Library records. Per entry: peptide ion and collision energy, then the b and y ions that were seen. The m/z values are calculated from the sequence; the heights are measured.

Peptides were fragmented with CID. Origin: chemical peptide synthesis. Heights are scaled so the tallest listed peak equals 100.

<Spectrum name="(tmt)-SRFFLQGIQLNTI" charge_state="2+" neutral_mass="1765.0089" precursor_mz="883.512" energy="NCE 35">
<peak_list>
  <Peak mz="473.303" intensity="2" annotation="b2"/>
  <Peak mz="504.795" intensity="2" annotation="b6²⁺"/>
  <Peak mz="533.306" intensity="7" annotation="b7²⁺"/>
  <Peak mz="588.335" intensity="3" annotation="y5"/>
  <Peak mz="589.848" intensity="11" annotation="b8²⁺"/>
  <Peak mz="620.372" intensity="2" annotation="b3"/>
  <Peak mz="653.877" intensity="71" annotation="b9²⁺"/>
  <Peak mz="701.419" intensity="4" annotation="y6"/>
  <Peak mz="710.419" intensity="32" annotation="b10²⁺"/>
  <Peak mz="725.414" intensity="2" annotation="y12²⁺"/>
  <Peak mz="758.441" intensity="6" annotation="y7"/>
  <Peak mz="767.440" intensity="100" annotation="b4"/>
  <Peak mz="817.964" intensity="60" annotation="b12²⁺"/>
  <Peak mz="999.583" intensity="2" annotation="y9"/>
  <Peak mz="1008.583" intensity="18" annotation="b6"/>
  <Peak mz="1065.604" intensity="6" annotation="b7"/>
  <Peak mz="1178.688" intensity="25" annotation="b8"/>
  <Peak mz="1306.747" intensity="16" annotation="b9"/>
  <Peak mz="1419.831" intensity="10" annotation="b10"/>
  <Peak mz="1533.874" intensity="3" annotation="b11"/>
</peak_list>
</Spectrum>

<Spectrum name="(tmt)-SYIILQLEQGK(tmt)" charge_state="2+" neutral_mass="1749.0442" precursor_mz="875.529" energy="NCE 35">
<peak_list>
  <Peak mz="317.202" intensity="14" annotation="b1"/>
  <Peak mz="376.276" intensity="15" annotation="y1"/>
  <Peak mz="433.297" intensity="33" annotation="y2"/>
  <Peak mz="480.266" intensity="50" annotation="b2"/>
  <Peak mz="561.356" intensity="42" annotation="y3"/>
  <Peak mz="593.350" intensity="91" annotation="b3"/>
  <Peak mz="690.398" intensity="62" annotation="y4"/>
  <Peak mz="706.434" intensity="100" annotation="b4"/>
  <Peak mz="803.482" intensity="66" annotation="y5"/>
  <Peak mz="819.518" intensity="74" annotation="b5"/>
  <Peak mz="931.541" intensity="56" annotation="y6"/>
  <Peak mz="947.576" intensity="68" annotation="b6"/>
  <Peak mz="1044.625" intensity="93" annotation="y7"/>
  <Peak mz="1060.660" intensity="40" annotation="b7"/>
  <Peak mz="1157.709" intensity="67" annotation="y8"/>
  <Peak mz="1189.703" intensity="35" annotation="b8"/>
  <Peak mz="1270.793" intensity="24" annotation="y9"/>
  <Peak mz="1317.762" intensity="18" annotation="b9"/>
  <Peak mz="1374.783" intensity="8" annotation="b10"/>
  <Peak mz="1433.857" intensity="15" annotation="y10"/>
</peak_list>
</Spectrum>

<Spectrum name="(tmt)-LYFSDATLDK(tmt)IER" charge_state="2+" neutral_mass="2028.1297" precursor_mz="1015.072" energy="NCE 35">
<peak_list>
  <Peak mz="343.254" intensity="14" annotation="b1"/>
  <Peak mz="417.246" intensity="2" annotation="y3"/>
  <Peak mz="506.318" intensity="20" annotation="b2"/>
  <Peak mz="587.853" intensity="10" annotation="y8²⁺"/>
  <Peak mz="653.386" intensity="12" annotation="b3"/>
  <Peak mz="688.883" intensity="2" annotation="y10²⁺"/>
  <Peak mz="740.418" intensity="8" annotation="b4"/>
  <Peak mz="762.417" intensity="1" annotation="y11²⁺"/>
  <Peak mz="774.503" intensity="94" annotation="y4"/>
  <Peak mz="806.953" intensity="5" annotation="b10²⁺"/>
  <Peak mz="843.949" intensity="5" annotation="y12²⁺"/>
  <Peak mz="855.445" intensity="100" annotation="b5"/>
  <Peak mz="863.495" intensity="5" annotation="b11²⁺"/>
  <Peak mz="889.530" intensity="8" annotation="y5"/>
  <Peak mz="926.482" intensity="9" annotation="b6"/>
  <Peak mz="928.016" intensity="18" annotation="b12²⁺"/>
  <Peak mz="1002.615" intensity="3" annotation="y6"/>
  <Peak mz="1027.530" intensity="6" annotation="b7"/>
  <Peak mz="1103.662" intensity="9" annotation="y7"/>
  <Peak mz="1140.614" intensity="5" annotation="b8"/>
  <Peak mz="1174.699" intensity="86" annotation="y8"/>
  <Peak mz="1255.641" intensity="69" annotation="b9"/>
  <Peak mz="1289.726" intensity="9" annotation="y9"/>
  <Peak mz="1376.758" intensity="18" annotation="y10"/>
  <Peak mz="1523.827" intensity="17" annotation="y11"/>
  <Peak mz="1612.899" intensity="1" annotation="b10"/>
  <Peak mz="1686.890" intensity="16" annotation="y12"/>
  <Peak mz="1725.983" intensity="1" annotation="b11"/>
  <Peak mz="1855.025" intensity="11" annotation="b12"/>
</peak_list>
</Spectrum>

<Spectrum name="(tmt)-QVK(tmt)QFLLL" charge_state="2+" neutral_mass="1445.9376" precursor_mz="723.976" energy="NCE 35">
<peak_list>
  <Peak mz="358.270" intensity="1" annotation="y3"/>
  <Peak mz="457.297" intensity="2" annotation="b2"/>
  <Peak mz="471.810" intensity="14" annotation="b4²⁺"/>
  <Peak mz="545.365" intensity="43" annotation="y7²⁺"/>
  <Peak mz="601.887" intensity="93" annotation="b6²⁺"/>
  <Peak mz="658.429" intensity="100" annotation="b7²⁺"/>
  <Peak mz="814.555" intensity="3" annotation="b3"/>
  <Peak mz="942.614" intensity="3" annotation="b4"/>
  <Peak mz="1089.682" intensity="2" annotation="b5"/>
  <Peak mz="1202.766" intensity="2" annotation="b6"/>
</peak_list>
</Spectrum>

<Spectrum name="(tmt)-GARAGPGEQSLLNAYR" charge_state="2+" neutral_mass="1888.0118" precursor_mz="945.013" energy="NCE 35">
<peak_list>
  <Peak mz="358.229" intensity="7" annotation="b2"/>
  <Peak mz="463.256" intensity="14" annotation="b8²⁺"/>
  <Peak mz="514.330" intensity="21" annotation="b3"/>
  <Peak mz="624.323" intensity="7" annotation="y11²⁺"/>
  <Peak mz="627.344" intensity="14" annotation="b11²⁺"/>
  <Peak mz="642.388" intensity="7" annotation="b5"/>
  <Peak mz="683.886" intensity="7" annotation="b12²⁺"/>
  <Peak mz="740.907" intensity="29" annotation="b13²⁺"/>
  <Peak mz="749.430" intensity="21" annotation="y6"/>
  <Peak mz="776.426" intensity="29" annotation="b14²⁺"/>
  <Peak mz="796.463" intensity="14" annotation="b7"/>
  <Peak mz="801.921" intensity="14" annotation="y15²⁺"/>
  <Peak mz="836.462" intensity="7" annotation="y7"/>
  <Peak mz="857.957" intensity="86" annotation="b15²⁺"/>
  <Peak mz="925.505" intensity="100" annotation="b8"/>
  <Peak mz="964.521" intensity="36" annotation="y8"/>
  <Peak mz="1053.564" intensity="21" annotation="b9"/>
  <Peak mz="1140.596" intensity="7" annotation="b10"/>
  <Peak mz="1247.638" intensity="14" annotation="y11"/>
  <Peak mz="1253.680" intensity="7" annotation="b11"/>
  <Peak mz="1304.659" intensity="21" annotation="y12"/>
  <Peak mz="1366.764" intensity="14" annotation="b12"/>
  <Peak mz="1375.696" intensity="36" annotation="y13"/>
  <Peak mz="1480.807" intensity="7" annotation="b13"/>
  <Peak mz="1551.844" intensity="7" annotation="b14"/>
  <Peak mz="1714.907" intensity="50" annotation="b15"/>
</peak_list>
</Spectrum>

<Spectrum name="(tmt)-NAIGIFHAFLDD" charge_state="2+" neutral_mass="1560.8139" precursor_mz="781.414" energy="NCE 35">
<peak_list>
  <Peak mz="344.213" intensity="2" annotation="b1"/>
  <Peak mz="362.156" intensity="2" annotation="y3"/>
  <Peak mz="415.250" intensity="4" annotation="b2"/>
  <Peak mz="491.787" intensity="57" annotation="b7²⁺"/>
  <Peak mz="509.224" intensity="4" annotation="y4"/>
  <Peak mz="527.306" intensity="98" annotation="b8²⁺"/>
  <Peak mz="528.334" intensity="11" annotation="b3"/>
  <Peak mz="580.261" intensity="4" annotation="y5"/>
  <Peak mz="585.356" intensity="9" annotation="b4"/>
  <Peak mz="600.840" intensity="100" annotation="b9²⁺"/>
  <Peak mz="657.382" intensity="61" annotation="b10²⁺"/>
  <Peak mz="698.440" intensity="27" annotation="b5"/>
  <Peak mz="714.896" intensity="88" annotation="b11²⁺"/>
  <Peak mz="717.320" intensity="11" annotation="y6"/>
  <Peak mz="845.508" intensity="45" annotation="b6"/>
  <Peak mz="864.389" intensity="9" annotation="y7"/>
  <Peak mz="977.473" intensity="1" annotation="y8"/>
  <Peak mz="982.567" intensity="17" annotation="b7"/>
  <Peak mz="1034.494" intensity="6" annotation="y9"/>
  <Peak mz="1053.604" intensity="11" annotation="b8"/>
  <Peak mz="1147.578" intensity="2" annotation="y10"/>
  <Peak mz="1200.673" intensity="1" annotation="b9"/>
  <Peak mz="1218.615" intensity="2" annotation="y11"/>
</peak_list>
</Spectrum>